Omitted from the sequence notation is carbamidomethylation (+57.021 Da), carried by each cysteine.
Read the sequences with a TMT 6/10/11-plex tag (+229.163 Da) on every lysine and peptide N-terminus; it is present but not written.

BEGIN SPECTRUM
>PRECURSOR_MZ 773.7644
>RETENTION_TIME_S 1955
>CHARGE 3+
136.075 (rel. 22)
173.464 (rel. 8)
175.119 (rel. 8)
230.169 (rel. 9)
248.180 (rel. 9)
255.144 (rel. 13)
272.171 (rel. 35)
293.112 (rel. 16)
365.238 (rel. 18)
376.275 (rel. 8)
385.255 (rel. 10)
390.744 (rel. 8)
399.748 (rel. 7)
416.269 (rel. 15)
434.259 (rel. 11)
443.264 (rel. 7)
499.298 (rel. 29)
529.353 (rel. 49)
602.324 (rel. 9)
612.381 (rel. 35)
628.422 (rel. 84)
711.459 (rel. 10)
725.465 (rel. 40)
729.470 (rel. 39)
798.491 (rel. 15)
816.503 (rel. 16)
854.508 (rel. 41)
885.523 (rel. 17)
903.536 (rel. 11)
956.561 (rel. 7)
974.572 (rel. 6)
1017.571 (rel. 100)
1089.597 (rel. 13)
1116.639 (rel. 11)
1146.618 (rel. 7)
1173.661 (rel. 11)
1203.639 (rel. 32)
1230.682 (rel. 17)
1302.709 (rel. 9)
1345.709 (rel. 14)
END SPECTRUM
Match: SVLVTSSADGGVYELINLPR (99%)
Modified residues: only the fixed ones
Elemental formula: C100[13C]4H172N25[15N]O33
Monoisotopic mass: 2318.2685 Da
Matched intensity: 90%
Peaks accounted for:
1017.571  y8
628.422  b4
529.353  b3
854.508  y7
725.465  y6
729.470  b5
272.171  y2
612.381  y5
1203.639  b11
499.298  y4
136.075  Imm-Y
885.523  b7-H2O
1230.682  y11
293.112  int(YE)
816.503  b6
416.269  b2
798.491  b6-H2O
1345.709  y12
1089.597  b9
255.144  y2-NH3
1116.639  y9
1173.661  y10
903.536  b7
385.255  y3
711.459  b5-H2O
1302.709  b12
230.169  tag ion
175.119  y1
1146.618  b10
956.561  b8-H2O
974.572  b8

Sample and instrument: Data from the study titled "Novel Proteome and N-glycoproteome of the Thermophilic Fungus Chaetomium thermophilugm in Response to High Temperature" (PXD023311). The sample under study is from Thermochaetoides thermophila. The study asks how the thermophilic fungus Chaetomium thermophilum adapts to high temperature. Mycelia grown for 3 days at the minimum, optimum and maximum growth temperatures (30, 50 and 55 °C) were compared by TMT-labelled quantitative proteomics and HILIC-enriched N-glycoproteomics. Sample conditions: strain: CGMCC 3.17990; material: mycelium; medium: CCM medium; time: 3 days growth; temperature: 30, 50 and 55 °C mixed in one TMT set; fraction: 13. Digestion enzyme: trypsin. Spectra were recorded on Q Exactive Plus using HCD fragmentation.